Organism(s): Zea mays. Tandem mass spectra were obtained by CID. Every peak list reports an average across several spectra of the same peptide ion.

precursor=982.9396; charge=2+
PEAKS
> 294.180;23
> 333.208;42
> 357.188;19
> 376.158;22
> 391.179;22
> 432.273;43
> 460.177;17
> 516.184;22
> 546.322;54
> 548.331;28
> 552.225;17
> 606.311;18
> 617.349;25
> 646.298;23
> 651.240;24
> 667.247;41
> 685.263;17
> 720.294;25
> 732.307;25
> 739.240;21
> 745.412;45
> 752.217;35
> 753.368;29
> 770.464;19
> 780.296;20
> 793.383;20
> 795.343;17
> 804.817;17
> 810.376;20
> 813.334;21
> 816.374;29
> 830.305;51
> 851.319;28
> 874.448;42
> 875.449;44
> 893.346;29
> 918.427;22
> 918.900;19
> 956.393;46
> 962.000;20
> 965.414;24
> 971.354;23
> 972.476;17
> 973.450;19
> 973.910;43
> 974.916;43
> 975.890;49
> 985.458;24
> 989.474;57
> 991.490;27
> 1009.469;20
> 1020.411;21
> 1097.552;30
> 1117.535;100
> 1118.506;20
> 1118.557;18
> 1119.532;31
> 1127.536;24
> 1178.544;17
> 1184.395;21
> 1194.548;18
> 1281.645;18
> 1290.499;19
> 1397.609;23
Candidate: EPIDDDYQDEQANVSVK 99%
Bonds covered: 10 of 16
Residues the ladder does not order: E1-I3, S15-K17
What each peak is: {"333.208": "y3", "432.273": "y4", "546.322": "y5", "552.225": "b5-18", "617.349": "y6", "667.247": "b6-18", "685.263": "b6", "745.412": "y7", "804.817": "y14-17^2+", "813.334": "y14^2+", "830.305": "b7-18", "874.448": "y8", "875.449": "y8 iso1", "973.910": "parent-18^2+", "989.474": "y9", "1117.535": "y10"}